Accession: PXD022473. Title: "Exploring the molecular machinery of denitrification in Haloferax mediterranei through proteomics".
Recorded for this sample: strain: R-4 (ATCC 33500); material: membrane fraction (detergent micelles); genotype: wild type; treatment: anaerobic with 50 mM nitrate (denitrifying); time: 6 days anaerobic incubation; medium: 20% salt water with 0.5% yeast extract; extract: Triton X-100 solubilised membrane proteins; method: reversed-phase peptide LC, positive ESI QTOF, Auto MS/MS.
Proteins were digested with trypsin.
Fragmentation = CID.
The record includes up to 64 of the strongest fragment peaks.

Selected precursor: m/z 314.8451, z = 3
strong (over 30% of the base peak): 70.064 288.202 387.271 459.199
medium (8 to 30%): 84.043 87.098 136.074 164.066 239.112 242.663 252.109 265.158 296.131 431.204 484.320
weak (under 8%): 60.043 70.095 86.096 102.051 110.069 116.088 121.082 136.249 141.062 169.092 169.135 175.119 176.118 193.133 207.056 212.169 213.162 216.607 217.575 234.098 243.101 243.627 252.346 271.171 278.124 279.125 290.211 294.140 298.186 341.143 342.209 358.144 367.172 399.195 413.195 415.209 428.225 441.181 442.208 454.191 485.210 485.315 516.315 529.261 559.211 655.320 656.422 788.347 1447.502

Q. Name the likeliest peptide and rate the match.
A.
1. HTGYPVLR: confident, 99%

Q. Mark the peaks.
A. 70.064 [imm. P] | 86.096 [imm. L/I] | 110.069 [imm. H] | 136.074 [imm. Y] | 175.119 [y1] | 239.112 [b2] | 242.663 [y4++] | 278.124 [b3-H2O] | 288.202 [y2] | 296.131 [b3] | 387.271 [y3] | 431.204 [a4] | 441.181 [b4-H2O] | 459.199 [b4] | 484.320 [y4] | 655.320 [b6]

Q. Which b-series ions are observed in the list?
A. b2, b3, b4 and b6.

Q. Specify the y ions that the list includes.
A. y1, y2, y3 and y4.